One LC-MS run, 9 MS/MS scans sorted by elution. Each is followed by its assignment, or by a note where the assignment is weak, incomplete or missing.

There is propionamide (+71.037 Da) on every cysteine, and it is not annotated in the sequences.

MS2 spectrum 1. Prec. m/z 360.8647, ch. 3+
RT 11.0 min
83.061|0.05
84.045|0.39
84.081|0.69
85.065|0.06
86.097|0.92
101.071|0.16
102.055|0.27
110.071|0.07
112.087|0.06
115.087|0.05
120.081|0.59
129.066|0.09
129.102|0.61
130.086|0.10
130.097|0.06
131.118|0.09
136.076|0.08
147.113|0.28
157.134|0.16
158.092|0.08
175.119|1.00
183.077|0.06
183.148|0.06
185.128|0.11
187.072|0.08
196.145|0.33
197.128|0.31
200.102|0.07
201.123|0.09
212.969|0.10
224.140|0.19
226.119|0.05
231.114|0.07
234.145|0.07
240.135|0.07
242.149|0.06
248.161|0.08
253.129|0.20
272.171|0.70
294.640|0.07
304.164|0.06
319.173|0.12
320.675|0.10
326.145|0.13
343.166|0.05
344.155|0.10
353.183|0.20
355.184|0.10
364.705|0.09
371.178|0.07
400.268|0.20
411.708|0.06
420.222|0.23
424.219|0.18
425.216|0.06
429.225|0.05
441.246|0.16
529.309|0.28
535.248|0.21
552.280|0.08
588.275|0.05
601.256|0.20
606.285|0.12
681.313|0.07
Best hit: QIE[Dehydrated]AQEKPR
Confidence: 0.90
Formula: C46H77N15O15
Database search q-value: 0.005
Order not fixed by the main ion series: Q1-I2
Annotated peaks:
84.045 → immonium E-H2O
84.081 → immonium K-NH3
86.097 → immonium L/I
101.071 → a1
102.055 → immonium E
112.087 → immonium R-NH3
158.092 → y1-NH3
175.119 → y1
183.077 → internal E[Dehydrated]A
200.102 → internal AQ
224.140 → b2-H2O
242.149 → b2
272.171 → y2
320.675 → y5-NH3^2
353.183 → b3
355.184 → precursor-NH3^3
364.705 → y6^2
400.268 → y3
411.708 → y7-NH3^2
420.222 → y7^2
424.219 → b4
529.309 → y4
535.248 → b5-NH3
552.280 → b5
681.313 → b6

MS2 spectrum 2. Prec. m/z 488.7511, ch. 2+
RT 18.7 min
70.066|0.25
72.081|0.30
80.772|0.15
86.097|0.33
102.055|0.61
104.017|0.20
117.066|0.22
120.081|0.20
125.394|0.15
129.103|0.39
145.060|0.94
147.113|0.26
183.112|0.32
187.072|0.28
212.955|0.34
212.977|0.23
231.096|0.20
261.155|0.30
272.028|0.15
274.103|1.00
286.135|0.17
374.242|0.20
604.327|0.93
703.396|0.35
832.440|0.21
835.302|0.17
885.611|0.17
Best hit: SGEVTEINK
Confidence: 0.99
Formula: C40H69N11O17
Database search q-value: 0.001
Order not fixed by the main ion series: S1-G2, T5-E6
Annotated peaks:
72.081 → immonium V
86.097 → immonium L/I
102.055 → immonium E
117.066 → a2
129.103 → y1-H2O
145.060 → b2
147.113 → y1
187.072 → internal GE
231.096 → internal TE
261.155 → y2
274.103 → b3
374.242 → y3
604.327 → y5
703.396 → y6
832.440 → y7

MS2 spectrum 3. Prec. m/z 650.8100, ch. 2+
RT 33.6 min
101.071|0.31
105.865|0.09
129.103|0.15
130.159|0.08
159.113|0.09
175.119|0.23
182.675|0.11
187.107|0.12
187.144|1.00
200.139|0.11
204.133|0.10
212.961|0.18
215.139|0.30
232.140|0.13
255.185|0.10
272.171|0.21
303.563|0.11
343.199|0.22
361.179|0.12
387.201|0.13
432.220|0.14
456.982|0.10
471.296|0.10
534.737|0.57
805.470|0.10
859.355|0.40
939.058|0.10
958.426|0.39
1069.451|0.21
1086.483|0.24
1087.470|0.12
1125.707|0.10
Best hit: TIQVDNT[Dehydrated]DAEGR
Confidence: 0.30
Next best: TIQVD[Dehydrated]NTDAEGR 0.30; TIQVDNTD[Dehydrated]AEGR 0.30
The site of the modification is ambiguous.
Annotated peaks for the first candidate:
101.071 → immonium Q
175.119 → y1
187.144 → a2
215.139 → b2
232.140 → y2
343.199 → b3
361.179 → y3
432.220 → y4
534.737 → y10-H2O^2
859.355 → y8
958.426 → y9
1069.451 → y10-NH3
1086.483 → y10

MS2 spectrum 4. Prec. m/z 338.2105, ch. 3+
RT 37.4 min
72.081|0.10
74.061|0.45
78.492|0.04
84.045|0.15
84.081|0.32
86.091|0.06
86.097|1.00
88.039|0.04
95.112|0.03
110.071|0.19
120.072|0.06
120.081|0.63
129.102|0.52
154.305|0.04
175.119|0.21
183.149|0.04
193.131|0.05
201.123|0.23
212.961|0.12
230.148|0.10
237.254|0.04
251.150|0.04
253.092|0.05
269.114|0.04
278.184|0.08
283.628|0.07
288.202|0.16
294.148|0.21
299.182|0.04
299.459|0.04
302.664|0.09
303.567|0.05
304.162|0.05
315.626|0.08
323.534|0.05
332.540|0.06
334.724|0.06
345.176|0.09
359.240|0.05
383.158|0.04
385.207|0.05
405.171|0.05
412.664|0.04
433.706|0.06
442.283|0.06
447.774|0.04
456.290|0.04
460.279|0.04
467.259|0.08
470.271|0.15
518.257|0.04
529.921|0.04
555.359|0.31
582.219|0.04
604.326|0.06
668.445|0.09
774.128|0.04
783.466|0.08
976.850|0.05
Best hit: TKDIIT[Dehydrated]AIR
Confidence: 0.90
Formula: C45H81N13O13
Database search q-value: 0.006
Order not fixed by the main ion series: none
Annotated peaks:
74.061 → a1
84.081 → immonium K-NH3
86.097 → immonium L/I
88.039 → immonium D
175.119 → y1
230.148 → b2
278.184 → y5^2
288.202 → y2
334.724 → y6^2
345.176 → b3
359.240 → y3
442.283 → y4
447.774 → y8-NH3^2
456.290 → y8^2
555.359 → y5
668.445 → y6
783.466 → y7

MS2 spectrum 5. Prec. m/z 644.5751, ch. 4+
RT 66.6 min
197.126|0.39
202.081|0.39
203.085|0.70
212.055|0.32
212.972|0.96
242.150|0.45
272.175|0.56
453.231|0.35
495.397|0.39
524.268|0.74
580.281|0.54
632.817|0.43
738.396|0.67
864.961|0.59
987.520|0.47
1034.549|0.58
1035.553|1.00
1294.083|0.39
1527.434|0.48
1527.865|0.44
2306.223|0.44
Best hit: LQGPEENAAKPEQVESQTLAMFR selected as M+2
Confidence: 0.60
Annotated peaks:
242.150 → b2
453.231 → y3
524.268 → y4
632.817 → b12^2
738.396 → y6

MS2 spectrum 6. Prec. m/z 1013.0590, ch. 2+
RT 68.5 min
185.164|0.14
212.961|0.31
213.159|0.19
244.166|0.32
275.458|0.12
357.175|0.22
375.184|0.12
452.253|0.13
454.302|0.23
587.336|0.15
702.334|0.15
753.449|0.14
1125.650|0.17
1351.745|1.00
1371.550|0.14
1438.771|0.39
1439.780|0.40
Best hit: LVSSSLSPEGTLTVEAPLPK
Confidence: 0.90
Formula: C90H153N21O31
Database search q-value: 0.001
Order not fixed by the main ion series: L1-V2, S3-L6, P8-E9, G10-T13, V14-A16, P17-L18, P19-K20
Annotated peaks:
185.164 → a2
213.159 → b2
244.166 → y2
375.184 → internal SSSL
454.302 → y4
587.336 → b6
753.449 → y7
1125.650 → y11
1351.745 → y13
1438.771 → y14
1439.780 → y14 M+1

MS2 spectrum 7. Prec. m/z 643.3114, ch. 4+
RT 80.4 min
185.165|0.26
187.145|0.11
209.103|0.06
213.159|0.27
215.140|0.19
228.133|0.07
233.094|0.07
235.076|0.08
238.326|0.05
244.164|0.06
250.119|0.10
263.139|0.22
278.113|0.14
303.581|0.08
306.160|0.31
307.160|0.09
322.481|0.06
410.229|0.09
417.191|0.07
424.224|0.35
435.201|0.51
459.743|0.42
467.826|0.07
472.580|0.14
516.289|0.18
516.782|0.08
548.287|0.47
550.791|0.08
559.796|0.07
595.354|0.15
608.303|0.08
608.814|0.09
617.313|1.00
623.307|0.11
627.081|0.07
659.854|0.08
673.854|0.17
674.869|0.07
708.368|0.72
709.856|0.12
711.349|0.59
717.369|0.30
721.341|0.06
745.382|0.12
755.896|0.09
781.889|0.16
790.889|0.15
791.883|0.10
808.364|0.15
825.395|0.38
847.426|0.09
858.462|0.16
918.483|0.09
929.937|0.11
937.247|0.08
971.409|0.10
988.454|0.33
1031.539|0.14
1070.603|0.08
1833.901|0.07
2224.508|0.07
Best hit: LRIPDDHAISDLSM[Oxidation]YNYIEMR selected as M+2
Confidence: 0.99
Formula: C111H174N30O36S2
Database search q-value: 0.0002
Order not fixed by the main ion series: L1-D5, M20-R21
Annotated peaks:
209.103 → y3-H2O^2
235.076 → internal SM[Oxidation]
250.119 → internal YN-CO
278.113 → internal YN
306.160 → y2
417.191 → y3-H2O
424.224 → b7^2
435.201 → y3
459.743 → b8^2
516.289 → b9^2
548.287 → y4
550.791 → b10-H2O^2
559.796 → b10^2
595.354 → b5
608.303 → b11-H2O^2
617.313 → b11^2
673.854 → b12^2
708.368 → b13-H2O^2
711.349 → y5
717.369 → b13^2
781.889 → b14-H2O^2
790.889 → b14^2
808.364 → y6-NH3
825.395 → y6
847.426 → b7
918.483 → b8
929.937 → y15^2
988.454 → y7

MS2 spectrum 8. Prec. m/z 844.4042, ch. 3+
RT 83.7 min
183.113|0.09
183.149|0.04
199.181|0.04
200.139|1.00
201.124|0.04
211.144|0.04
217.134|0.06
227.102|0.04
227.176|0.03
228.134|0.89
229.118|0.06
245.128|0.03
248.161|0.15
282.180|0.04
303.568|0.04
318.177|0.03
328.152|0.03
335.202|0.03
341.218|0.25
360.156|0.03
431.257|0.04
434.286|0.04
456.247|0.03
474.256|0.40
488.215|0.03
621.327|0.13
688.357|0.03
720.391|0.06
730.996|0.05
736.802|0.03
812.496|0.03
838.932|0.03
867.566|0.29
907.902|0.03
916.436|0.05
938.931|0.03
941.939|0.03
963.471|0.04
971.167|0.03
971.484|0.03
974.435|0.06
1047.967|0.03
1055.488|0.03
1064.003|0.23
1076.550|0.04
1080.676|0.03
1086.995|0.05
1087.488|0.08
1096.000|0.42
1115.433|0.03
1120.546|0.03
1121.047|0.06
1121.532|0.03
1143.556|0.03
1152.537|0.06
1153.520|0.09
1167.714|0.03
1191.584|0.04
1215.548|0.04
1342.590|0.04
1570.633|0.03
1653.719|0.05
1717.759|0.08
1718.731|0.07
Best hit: NIIPFDQM[Oxidation]TIEDLNEVFPETK plus a sodium ion in place of a proton (+21.982 Da), site not determined
Confidence: 0.90
Annotated peaks:
183.149 → internal IP-CO
199.181 → internal II-CO
200.139 → a2
211.144 → internal IP
217.134 → internal PF-CO
227.102 → internal PE
227.176 → internal II
228.134 → b2
229.118 → y4-NH3^2
245.128 → internal PF
248.161 → y2
328.152 → internal PET
341.218 → b3
360.156 → internal PFD
456.247 → y4-H2O
474.256 → y4
488.215 → internal PFDQ
621.327 → y5
720.391 → y6
730.996 → y18^3
907.902 → y15-NH3^2
916.436 → y15^2
963.471 → y8
1064.003 → y18-CH4SO^2
1076.550 → y9
1086.995 → y18-H2O^2
1087.488 → y18-NH3^2
1096.000 → y18^2
1120.546 → y19-CH4SO^2
1121.047 → y19-CH4SO^2 M+1
1152.537 → y19^2
1191.584 → y10
1342.590 → y11

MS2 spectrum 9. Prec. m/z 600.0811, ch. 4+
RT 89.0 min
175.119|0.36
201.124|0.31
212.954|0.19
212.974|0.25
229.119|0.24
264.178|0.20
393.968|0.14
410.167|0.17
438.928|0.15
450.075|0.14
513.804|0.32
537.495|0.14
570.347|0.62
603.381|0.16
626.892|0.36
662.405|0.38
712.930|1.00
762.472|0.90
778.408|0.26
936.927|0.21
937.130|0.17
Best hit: DGPSAGCTIVTALLSLALDRPVR selected as M+1
Confidence: 0.90
Formula: C103H178N30O33S
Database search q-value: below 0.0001
Order not fixed by the main ion series: D1-I9, S15-D19, R20-V22
Annotated peaks:
175.119 → y1
201.124 → internal VT
229.119 → internal LD
264.178 → y4^2
410.167 → b5-H2O
513.804 → y9^2
570.347 → y10^2
626.892 → y11^2
662.405 → y12^2
712.930 → y13^2
762.472 → y14^2

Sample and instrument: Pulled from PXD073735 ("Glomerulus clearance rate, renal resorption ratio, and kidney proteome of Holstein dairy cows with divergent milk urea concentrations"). This one is from Bos taurus. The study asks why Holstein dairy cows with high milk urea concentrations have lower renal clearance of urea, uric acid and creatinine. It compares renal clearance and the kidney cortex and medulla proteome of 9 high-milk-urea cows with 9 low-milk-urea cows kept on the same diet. Sample conditions: strain: German Holstein; material: kidney cortex and medulla; medium: total mixed ration, 15% crude protein. Proteins were proteolysed with trypsin. Instrument | Q Exactive HF.